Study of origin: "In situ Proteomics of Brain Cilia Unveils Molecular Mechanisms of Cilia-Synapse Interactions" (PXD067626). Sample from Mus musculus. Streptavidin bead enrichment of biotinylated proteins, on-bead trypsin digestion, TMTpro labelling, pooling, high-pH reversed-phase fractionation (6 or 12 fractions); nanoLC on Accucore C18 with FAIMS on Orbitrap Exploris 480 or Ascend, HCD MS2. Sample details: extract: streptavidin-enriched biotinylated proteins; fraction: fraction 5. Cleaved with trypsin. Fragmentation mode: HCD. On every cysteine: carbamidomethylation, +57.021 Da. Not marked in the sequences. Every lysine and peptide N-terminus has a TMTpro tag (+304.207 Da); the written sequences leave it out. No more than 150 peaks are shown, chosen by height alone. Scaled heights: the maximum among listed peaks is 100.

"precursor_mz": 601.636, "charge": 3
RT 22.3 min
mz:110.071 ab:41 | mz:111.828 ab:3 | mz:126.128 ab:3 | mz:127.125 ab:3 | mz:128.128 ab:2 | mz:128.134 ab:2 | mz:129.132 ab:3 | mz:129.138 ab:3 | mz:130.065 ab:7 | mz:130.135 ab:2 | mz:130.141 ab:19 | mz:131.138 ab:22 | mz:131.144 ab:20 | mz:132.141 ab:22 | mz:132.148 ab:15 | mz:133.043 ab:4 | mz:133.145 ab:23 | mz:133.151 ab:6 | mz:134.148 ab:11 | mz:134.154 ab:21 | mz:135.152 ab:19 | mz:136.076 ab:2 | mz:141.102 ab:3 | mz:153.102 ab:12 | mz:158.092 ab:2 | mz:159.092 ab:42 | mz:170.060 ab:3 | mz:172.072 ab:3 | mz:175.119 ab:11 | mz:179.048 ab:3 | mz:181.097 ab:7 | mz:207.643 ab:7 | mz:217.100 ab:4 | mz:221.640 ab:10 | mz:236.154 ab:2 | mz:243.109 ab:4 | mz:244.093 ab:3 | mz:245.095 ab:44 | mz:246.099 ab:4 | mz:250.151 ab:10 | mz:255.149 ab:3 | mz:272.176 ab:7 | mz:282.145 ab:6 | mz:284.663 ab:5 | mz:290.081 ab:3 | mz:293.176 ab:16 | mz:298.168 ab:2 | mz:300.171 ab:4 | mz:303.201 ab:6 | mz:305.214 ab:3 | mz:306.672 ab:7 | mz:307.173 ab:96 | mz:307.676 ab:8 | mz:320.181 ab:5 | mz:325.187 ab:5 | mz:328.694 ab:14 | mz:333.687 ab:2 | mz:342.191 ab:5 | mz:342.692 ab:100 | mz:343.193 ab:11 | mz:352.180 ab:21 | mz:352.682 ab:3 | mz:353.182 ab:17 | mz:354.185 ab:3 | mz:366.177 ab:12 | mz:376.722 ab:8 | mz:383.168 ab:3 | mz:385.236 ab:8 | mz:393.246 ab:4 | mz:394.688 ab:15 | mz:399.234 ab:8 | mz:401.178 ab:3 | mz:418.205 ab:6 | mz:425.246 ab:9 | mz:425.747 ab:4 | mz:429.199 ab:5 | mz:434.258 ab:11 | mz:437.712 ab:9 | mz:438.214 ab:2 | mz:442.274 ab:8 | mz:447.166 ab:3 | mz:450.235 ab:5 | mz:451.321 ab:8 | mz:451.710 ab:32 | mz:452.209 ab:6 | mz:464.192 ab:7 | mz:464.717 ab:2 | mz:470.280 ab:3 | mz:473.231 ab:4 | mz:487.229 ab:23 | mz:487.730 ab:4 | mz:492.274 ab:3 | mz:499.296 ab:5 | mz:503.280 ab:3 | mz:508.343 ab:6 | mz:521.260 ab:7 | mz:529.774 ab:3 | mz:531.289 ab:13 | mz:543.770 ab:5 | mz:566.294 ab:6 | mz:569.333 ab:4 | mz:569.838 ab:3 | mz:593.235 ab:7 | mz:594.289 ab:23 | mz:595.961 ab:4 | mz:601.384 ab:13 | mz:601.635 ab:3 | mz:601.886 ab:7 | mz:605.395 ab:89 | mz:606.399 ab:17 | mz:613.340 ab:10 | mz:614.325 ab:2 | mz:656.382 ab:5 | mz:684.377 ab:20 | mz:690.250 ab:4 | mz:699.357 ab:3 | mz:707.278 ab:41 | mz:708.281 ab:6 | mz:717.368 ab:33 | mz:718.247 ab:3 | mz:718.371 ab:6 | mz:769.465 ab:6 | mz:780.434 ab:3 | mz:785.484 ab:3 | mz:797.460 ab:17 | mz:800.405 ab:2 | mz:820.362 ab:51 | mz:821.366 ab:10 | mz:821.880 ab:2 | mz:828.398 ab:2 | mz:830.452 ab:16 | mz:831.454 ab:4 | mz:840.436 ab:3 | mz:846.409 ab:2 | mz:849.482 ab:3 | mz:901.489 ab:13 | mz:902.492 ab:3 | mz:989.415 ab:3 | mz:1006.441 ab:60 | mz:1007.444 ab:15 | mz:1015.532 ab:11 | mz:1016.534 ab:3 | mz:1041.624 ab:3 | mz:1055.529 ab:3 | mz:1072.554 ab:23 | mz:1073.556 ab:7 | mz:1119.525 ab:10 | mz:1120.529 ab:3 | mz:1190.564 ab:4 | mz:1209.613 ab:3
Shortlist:
- HGNALWLNEREC (0.99)
Chemical formula: C71[13C]7H120N22[15N]2O23S
Cleavages seen: 10 of 11
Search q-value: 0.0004
From protein: Propionyl-CoA carboxylase alpha chain, mitochondrial (Pcca, Q91ZA3)
Protein positions: 275-286
Observed mass: 1801.886 Da
Specificity: one end was not made by the enzyme
Order taken from the database: R10-E11
Matched peaks: [(110.071, "Imm-H"), (126.128, "reporter ion"), (127.125, "reporter ion"), (128.128, "reporter ion"), (128.134, "reporter ion"), (129.132, "reporter ion"), (129.138, "reporter ion"), (130.135, "reporter ion"), (130.141, "reporter ion"), (131.138, "reporter ion"), (131.144, "reporter ion"), (132.141, "reporter ion"), (132.148, "reporter ion"), (133.043, "Imm-C(cam)"), (133.145, "reporter ion"), (133.151, "reporter ion"), (134.148, "reporter ion"), (134.154, "reporter ion"), (135.152, "reporter ion"), (159.092, "Imm-W"), (172.072, "internal GN"), (179.048, "y1"), (221.640, "b1^2+"), (243.109, "internal GNA"), (244.093, "internal NE"), (250.151, "b2^2+"), (272.176, "internal LW-CO"), (290.081, "y2-H2O"), (298.168, "b3-H2O^2+"), (300.171, "internal LW"), (305.214, "whole tag"), (307.173, "b3^2+"), (307.676, "b3^2+ iso1"), (333.687, "b4-H2O^2+"), (342.692, "b4^2+"), (343.193, "b4^2+ iso1"), (399.234, "b5^2+"), (442.274, "b1"), (447.166, "y3-NH3"), (464.192, "y3"), (492.274, "b6^2+"), (499.296, "b2"), (593.235, "y4"), (595.961, "parent-NH3^3+"), (601.635, "parent^3+"), (613.340, "b3"), (656.382, "a4"), (684.377, "b4"), (690.250, "y5-NH3"), (707.278, "y5"), (708.281, "y5 iso1"), (769.465, "a5"), (780.434, "b5-NH3"), (797.460, "b5"), (820.362, "y6"), (821.366, "y6 iso1"), (989.415, "y7-NH3"), (1006.441, "y7"), (1007.444, "y7 iso1"), (1119.525, "y8"), (1120.529, "y8 iso1"), (1190.564, "y9")]